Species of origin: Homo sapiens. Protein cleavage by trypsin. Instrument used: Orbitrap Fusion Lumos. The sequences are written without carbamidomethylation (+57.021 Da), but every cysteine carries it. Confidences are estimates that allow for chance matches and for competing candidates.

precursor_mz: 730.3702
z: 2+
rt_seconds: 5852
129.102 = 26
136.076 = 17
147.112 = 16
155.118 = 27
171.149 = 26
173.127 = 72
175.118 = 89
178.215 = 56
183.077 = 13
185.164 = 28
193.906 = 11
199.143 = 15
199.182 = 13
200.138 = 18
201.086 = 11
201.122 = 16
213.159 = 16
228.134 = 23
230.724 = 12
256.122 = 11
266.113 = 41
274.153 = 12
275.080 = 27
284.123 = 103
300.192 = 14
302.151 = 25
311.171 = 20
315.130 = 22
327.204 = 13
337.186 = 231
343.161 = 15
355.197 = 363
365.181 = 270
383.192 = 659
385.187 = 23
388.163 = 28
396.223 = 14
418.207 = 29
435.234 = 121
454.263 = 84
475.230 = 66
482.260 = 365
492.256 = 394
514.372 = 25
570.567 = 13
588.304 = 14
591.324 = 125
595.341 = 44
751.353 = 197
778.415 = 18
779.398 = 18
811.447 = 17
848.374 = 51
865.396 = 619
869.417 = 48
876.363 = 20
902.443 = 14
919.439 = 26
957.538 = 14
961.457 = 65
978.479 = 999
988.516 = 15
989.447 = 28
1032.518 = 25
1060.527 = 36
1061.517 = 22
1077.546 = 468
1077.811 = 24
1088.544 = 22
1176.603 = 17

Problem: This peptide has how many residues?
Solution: 13 residues long.

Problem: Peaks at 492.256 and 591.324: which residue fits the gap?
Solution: The interval measures 99.068 and matches valine (V), residue mass 99.068.

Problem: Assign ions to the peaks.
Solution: 136.076 (immonium Y); 171.149 (internal VV-CO); 173.127 (internal TV-CO); 175.118 (y1); 183.077 (b2); 185.164 (internal VL-CO); 199.143 (internal VV); 200.138 (internal LN-CO); 201.122 (internal TV); 213.159 (internal VL); 228.134 (internal LN); 266.113 (b3-H2O); 275.080 (internal NC); 284.123 (b3); 300.192 (internal TVV); 327.204 (internal VLN); 355.197 (a4); 365.181 (b4-H2O); 383.192 (b4); 388.163 (internal LNC); 418.207 (y3-NH3); 435.234 (y3); 454.263 (a5); 475.230 (y4-NH3); 482.260 (b5); 492.256 (y4); 591.324 (y5); 595.341 (b6); 751.353 (y6); 848.374 (y7-NH3); 865.396 (y7); 869.417 (b8); 961.457 (y8-NH3); 978.479 (y8); 1060.527 (y9-NH3); 1077.546 (y9)

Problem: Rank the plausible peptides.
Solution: (-17.03)-QATVVLNCVGPYR (confidence 99%)

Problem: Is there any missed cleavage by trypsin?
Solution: No missed sites.

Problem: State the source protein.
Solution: Saccharopine dehydrogenase-like oxidoreductase (SCCPDH, Q8NBX0), residues 91 to 103.